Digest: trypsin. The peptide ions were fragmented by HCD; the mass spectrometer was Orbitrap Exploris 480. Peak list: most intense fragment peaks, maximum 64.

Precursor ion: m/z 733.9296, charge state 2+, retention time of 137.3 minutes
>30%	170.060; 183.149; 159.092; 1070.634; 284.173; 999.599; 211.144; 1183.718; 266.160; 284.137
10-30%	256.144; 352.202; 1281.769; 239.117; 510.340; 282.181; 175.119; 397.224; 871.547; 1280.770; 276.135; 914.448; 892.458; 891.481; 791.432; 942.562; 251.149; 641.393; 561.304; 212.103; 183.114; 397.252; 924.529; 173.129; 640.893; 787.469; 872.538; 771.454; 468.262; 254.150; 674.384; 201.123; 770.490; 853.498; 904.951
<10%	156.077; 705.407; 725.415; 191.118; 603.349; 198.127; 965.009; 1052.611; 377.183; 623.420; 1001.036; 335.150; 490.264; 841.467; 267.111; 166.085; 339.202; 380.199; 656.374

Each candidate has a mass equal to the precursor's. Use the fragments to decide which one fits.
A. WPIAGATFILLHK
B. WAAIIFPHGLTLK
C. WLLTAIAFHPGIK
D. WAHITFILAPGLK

A

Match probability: 0.99
Peak labels:
284.17 → y2+ +HK
397.25 → y3+ +L
510.34 → y4+ +L
623.42 → y5+ +I
770.49 → y6+ +F
871.55 → y7+ +T
942.56 → y8+ +A
999.60 → y9+ +G
1070.63 → y10+ +A
1183.72 → y11+ +I
1280.77 → y12+ +P
640.89 → y12++
284.14 → b2+ +WP
397.22 → b3+ +I
468.26 → b4+ +A
266.16 → y2-H2O+
1052.61 → b10-H2O+
256.14 → a2+
725.42 → prec-NH3++
282.18 → int. PIA
339.20 → int. PIAG
377.18 → int. GATF
159.09 → W immonium
641.39 → y12++ M+1
1281.77 → y12+ M+1